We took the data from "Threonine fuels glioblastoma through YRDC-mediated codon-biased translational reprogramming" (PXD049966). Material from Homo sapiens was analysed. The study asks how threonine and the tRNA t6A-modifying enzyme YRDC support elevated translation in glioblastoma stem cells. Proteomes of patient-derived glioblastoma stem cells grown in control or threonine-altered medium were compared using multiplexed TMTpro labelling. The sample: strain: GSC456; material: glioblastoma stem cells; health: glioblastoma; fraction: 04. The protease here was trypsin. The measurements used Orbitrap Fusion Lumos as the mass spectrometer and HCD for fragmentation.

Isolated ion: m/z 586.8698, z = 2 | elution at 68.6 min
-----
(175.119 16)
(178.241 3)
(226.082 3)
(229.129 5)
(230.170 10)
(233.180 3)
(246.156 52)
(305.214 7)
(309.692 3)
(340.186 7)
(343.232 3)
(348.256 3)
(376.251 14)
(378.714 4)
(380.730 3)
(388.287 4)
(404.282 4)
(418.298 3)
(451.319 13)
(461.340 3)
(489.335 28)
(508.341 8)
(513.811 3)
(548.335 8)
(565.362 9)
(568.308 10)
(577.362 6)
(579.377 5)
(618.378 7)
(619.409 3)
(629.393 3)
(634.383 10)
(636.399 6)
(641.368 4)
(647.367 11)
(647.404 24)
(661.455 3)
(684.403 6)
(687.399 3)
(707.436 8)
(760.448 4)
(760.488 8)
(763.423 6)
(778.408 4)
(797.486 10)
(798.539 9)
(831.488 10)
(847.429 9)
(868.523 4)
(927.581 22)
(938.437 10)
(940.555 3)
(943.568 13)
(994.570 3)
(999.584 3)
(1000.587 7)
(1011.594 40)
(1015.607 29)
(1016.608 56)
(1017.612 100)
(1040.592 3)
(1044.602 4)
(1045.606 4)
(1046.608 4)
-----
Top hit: [+304.2071]-AIVPLEAR 98%
PTMs: a TMTpro tag on the N-terminus; Error: +0.1 ppm; Matched intensity: 28%; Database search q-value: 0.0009; Source protein: Transcription elongation regulator 1 (TCERG1, O14776); Organism: Homo sapiens; Precursor neutral mass: 1171.725 Da; Order taken from the database: V3-L5
What each peak is: {"y1": 175.119, "y2": 246.156, "y6": 684.403, "y7": 797.486, "b1": 376.251, "b2": 489.335, "b5": 798.539, "b6": 927.581, "y2-NH3": 229.129, "y5-NH3": 568.308, "a1": 348.256, "a2": 461.340, "PLE internal": 340.186, "intact tag": 305.214}